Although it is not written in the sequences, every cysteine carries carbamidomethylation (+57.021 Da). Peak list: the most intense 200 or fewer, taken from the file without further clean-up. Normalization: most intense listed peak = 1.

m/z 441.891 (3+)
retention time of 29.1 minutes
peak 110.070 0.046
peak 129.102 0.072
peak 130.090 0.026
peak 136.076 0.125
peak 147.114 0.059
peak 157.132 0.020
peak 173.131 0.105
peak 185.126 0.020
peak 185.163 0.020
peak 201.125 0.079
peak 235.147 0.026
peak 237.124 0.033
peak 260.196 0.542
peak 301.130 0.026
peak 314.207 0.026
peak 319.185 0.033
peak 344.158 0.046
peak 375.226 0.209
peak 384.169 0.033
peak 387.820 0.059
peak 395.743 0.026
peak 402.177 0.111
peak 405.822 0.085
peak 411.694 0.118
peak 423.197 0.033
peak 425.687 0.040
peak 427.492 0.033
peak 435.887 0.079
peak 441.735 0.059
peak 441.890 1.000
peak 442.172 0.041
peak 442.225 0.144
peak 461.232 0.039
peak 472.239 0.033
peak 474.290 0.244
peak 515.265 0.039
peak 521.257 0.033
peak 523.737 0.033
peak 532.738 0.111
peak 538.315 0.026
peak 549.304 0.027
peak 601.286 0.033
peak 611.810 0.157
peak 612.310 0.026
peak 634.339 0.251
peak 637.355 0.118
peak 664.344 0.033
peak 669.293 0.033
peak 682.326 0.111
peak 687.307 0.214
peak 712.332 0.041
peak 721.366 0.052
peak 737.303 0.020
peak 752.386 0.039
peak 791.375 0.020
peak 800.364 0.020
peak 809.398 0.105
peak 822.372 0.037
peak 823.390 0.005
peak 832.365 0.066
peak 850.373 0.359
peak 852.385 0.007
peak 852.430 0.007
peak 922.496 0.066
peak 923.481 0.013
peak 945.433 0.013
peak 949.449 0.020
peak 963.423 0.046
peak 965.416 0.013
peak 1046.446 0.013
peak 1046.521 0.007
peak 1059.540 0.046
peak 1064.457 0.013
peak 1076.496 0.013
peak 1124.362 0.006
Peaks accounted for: 147.114 y1, 260.196 y2, 375.226 y3, 474.290 y4, 637.355 y5, 319.185 y5(2+), 752.386 y6, 809.398 y7, 922.496 y8, 1059.540 y9, 611.810 y10(2+), 402.177 b3, 515.265 b4, 687.307 b6, 344.158 b6(2+), 850.373 b7, 425.687 b7(2+), 949.449 b8, 1064.457 b9, 532.738 b9(2+), 129.102 y1-H2O, 384.169 b3-H2O, 669.293 b6-H2O, 832.365 b7-H2O, 1046.446 b9-H2O, 523.737 b9-H2O(2+), 237.124 a2, 435.887 parent-H2O(3+), 441.890 parent(3+), 301.130 int(YH), 423.197 int(HIGD), 110.070 imm(H), 136.076 imm(Y), 442.225 parent(3+) 13C, 612.310 y10(2+) 13C
Putative peptide: TYHIGDYVDIK, very strong, 99%
Modified residues: none
Monoisotopic mass: 1322.6507 Da
Residues whose order the peaks leave open: none

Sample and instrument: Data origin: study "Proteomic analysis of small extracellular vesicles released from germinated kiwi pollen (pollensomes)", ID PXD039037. This sample is of Actinidia chinensis origin. EVs pelleted by ultracentrifugation (100000 g) from germination medium, lysed in RIPA, S-trap trypsin digestion, RP-HPLC (C18 microflow) on TripleTOF 6600+, data-dependent acquisition (Top 30). Digestion: trypsin. For these measurements the instrument was TripleTOF 6600.